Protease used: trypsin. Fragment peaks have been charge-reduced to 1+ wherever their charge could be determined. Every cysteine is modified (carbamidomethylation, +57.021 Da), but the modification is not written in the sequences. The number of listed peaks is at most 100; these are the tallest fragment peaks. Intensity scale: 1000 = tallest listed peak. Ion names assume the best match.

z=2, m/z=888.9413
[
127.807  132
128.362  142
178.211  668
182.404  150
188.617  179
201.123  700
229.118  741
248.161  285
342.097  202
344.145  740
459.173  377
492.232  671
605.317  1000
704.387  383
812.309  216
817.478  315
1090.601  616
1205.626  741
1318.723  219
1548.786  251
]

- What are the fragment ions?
  y(2) +TK at 248.16; y(4) +DE at 492.23; y(5) +I at 605.32; y(6) +V at 704.39; y(7) +L at 817.48; y(10) +SSV at 1090.60; y(11) +D at 1205.63; y(12) +L at 1318.72; y(14) +DD at 1548.79; b(2) +VE at 229.12; b(3) +D at 344.15; b(4) +D at 459.17; a(2) at 201.12

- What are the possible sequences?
  1. VEDDLDSSVLVIDETK: 0.99

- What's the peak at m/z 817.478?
  You are looking at y(7) at m/z 817.478, which corresponds to the last 7 residues (LVIDETK), charge 1+.

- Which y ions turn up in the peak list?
  y2, y4, y5, y6, y7, y10, y11, y12 and y14.

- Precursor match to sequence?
  Error in ppm: +0.2 (calculated m/z 888.9411).

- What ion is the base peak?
  m/z 605.317 is y(5): the last 5 residues (IDETK), charge 1+.